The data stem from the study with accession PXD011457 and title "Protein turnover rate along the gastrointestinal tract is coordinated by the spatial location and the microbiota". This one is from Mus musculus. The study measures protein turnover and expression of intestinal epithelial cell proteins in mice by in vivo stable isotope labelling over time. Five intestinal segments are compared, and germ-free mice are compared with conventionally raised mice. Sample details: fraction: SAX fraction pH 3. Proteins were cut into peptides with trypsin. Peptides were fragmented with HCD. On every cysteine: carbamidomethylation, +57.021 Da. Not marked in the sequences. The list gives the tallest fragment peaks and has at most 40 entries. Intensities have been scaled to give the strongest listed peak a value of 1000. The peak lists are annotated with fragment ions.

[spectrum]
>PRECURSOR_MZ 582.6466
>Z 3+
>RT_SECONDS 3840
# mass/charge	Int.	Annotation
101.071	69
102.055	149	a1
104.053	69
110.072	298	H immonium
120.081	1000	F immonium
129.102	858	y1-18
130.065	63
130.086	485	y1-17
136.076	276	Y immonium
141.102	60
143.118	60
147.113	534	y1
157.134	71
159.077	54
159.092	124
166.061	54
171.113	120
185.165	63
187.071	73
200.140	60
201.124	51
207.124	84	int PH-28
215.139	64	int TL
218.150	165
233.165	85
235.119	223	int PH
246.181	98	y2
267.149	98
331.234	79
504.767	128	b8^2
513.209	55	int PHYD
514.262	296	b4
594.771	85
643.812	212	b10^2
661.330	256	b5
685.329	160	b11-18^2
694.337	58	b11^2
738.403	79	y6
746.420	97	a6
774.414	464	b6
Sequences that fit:
* ERIDFLPHYDTLVK	99%
Modifications: none
Theoretical neutral mass: 1744.9148 Da
Share of listed intensity explained: 80%
Bond coverage: 8 of 13
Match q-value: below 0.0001
Protein's organism: Mus musculus